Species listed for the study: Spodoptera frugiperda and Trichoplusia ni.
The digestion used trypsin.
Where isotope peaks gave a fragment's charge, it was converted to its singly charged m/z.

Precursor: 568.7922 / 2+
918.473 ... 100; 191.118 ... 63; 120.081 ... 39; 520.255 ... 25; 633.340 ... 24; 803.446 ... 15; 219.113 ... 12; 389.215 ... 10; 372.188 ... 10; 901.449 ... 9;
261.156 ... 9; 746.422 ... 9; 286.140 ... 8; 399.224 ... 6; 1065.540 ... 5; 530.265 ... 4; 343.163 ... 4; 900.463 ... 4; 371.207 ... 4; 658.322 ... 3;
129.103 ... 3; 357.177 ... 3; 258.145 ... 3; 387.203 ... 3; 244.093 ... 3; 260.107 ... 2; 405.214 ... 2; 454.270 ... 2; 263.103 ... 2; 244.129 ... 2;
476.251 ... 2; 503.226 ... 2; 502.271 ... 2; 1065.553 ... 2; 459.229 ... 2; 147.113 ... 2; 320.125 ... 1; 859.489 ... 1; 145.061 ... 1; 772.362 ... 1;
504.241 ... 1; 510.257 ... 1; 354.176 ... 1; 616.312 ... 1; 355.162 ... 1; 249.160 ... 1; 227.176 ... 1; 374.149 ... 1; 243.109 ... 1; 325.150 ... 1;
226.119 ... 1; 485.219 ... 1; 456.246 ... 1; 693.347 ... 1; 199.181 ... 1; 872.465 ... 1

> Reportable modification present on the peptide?
Yes: deamidation on N3.

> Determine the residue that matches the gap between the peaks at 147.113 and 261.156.
Here the gap is 114.043, a match for asparagine (N) with its residue mass of 114.043.

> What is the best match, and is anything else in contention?
AFN[Deamidated]GLLMQNK, high, 99%

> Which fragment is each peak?
- y1, 147.11
- y2, 261.16
- y3, 389.22
- y4, 520.26
- y5, 633.34
- y6, 746.42
- y7, 803.45
- y8, 918.47
- y9, 1065.54
- b2, 219.11
- b5, 504.24
- y1-H2O, 129.10
- y2-NH3, 244.13
- y3-H2O, 371.21
- y3-NH3, 372.19
- y4-NH3, 503.23
- y5-NH3, 616.31
- y8-NH3, 901.45
- a2, 191.12
- a5, 476.25
- int. LL-CO, 199.18
- int. LL, 227.18
- int. QN, 243.11
- int. MQ, 260.11
- int. FN[Deamidated], 263.10
- int. N[Deamidated]GL, 286.14
- int. FN[Deamidated]G, 320.13
- int. MQN, 374.15
- int. N[Deamidated]GLL, 399.22
- imm F, 120.08

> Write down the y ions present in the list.
y1, y2, y3, y4, y5, y6, y7, y8 and y9.

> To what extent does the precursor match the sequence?
The calculated m/z equals 568.7921; accordingly, the error equals +0.2 ppm.

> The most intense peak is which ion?
The peak at m/z 918.473 is the ion y8, which here means the last 8 residues (NGLLMQNK), charge 1+.